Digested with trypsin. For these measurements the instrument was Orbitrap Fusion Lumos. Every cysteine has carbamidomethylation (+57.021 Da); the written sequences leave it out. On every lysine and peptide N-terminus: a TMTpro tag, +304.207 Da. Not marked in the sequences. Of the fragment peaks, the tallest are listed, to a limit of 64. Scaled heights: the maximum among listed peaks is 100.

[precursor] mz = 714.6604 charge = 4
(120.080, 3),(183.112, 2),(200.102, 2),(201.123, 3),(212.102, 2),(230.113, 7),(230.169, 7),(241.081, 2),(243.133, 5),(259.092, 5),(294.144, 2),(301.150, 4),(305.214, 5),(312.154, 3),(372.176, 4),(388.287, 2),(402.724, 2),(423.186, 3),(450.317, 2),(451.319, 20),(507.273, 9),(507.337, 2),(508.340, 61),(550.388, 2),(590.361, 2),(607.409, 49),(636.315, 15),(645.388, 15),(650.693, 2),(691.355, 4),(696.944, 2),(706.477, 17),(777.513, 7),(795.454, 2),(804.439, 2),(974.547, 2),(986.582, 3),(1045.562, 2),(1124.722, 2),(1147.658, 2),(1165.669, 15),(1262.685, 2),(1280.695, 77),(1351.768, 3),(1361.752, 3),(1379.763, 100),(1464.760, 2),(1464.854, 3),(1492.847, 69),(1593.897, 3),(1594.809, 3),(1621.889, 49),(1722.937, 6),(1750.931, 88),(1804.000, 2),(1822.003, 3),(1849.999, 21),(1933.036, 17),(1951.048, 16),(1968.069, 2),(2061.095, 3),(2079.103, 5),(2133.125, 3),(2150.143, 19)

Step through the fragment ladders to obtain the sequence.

The neutral mass is 2854.612 Da for the 4+ precursor at m/z 714.6604.

y ladder, read from the C-terminal end, beginning with water plus a proton (19.018):
y1 451.319: +432.301 = K(+304.21)
y2 508.340: +57.021 = G
y3 607.409: +99.069 = V
y4 706.477: +99.068 = V
y5 777.513: +71.036 = A
From the last y ion to the intact peptide (MH+): 2078.11 = unidentified residues

Beginning at a proton (1.007), read the b ions from the N-terminus:
b2 507.273: +506.266 = a gap that could be A + M, or D + S, after taking off the terminal +304.21
b3 636.315: +129.042 = E
b5 1165.669: +529.354 = a gap that could be K(+304.21) + P
b6 1280.695: +115.026 = D
b7 1379.763: +99.068 = V
b8 1492.847: +113.084 = L/I
b9 1621.889: +129.042 = E
b10 1750.931: +129.042 = E
b11 1849.999: +99.068 = V
b12 1951.048: +101.049 = T
b13 2079.103: +128.055 = Q
b14 2150.143: +71.040 = A

The steps fix [gap 506.266]E[gap 529.354]DVLEEVTQAVVGK, where a mass stands for residues that they leave open. L is written for L/I.

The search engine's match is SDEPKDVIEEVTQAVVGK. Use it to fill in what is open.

Gap 506.266 -> (+304.21)-SD (506.266)
Gap 529.354 -> PK(+304.21) (529.355)
Calculated mass 2854.611 Da; observed 2854.612 Da.

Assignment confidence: 99%
Peak identities:
internal VT-H2O 183.112
internal QA 200.102
internal VT 201.123
internal TQ-H2O 212.102
internal TQ 230.113
internal EE-H2O 241.081
internal IE 243.133
internal EE 259.092
internal TQA 301.150
cleaved tag 305.214
internal IEE 372.176
y_1 451.319
b_2 507.273
y_2 508.340
y_3 607.409
b_3 636.315
internal PKD 645.388
y_4 706.477
y_5 777.513
internal PKDVIE 986.582
b_5-H2O 1147.658
b_5 1165.669
b_6-H2O 1262.685
b_6 1280.695
a_7 1351.768
b_7-H2O 1361.752
b_7 1379.763
a_8 1464.854
b_8 1492.847
a_9 1593.897
b_9 1621.889
a_10 1722.937
b_10 1750.931
a_11 1822.003
b_11 1849.999
b_12-H2O 1933.036
b_12 1951.048
b_13-H2O 2061.095
b_13 2079.103
b_14-NH3 2133.125
b_14 2150.143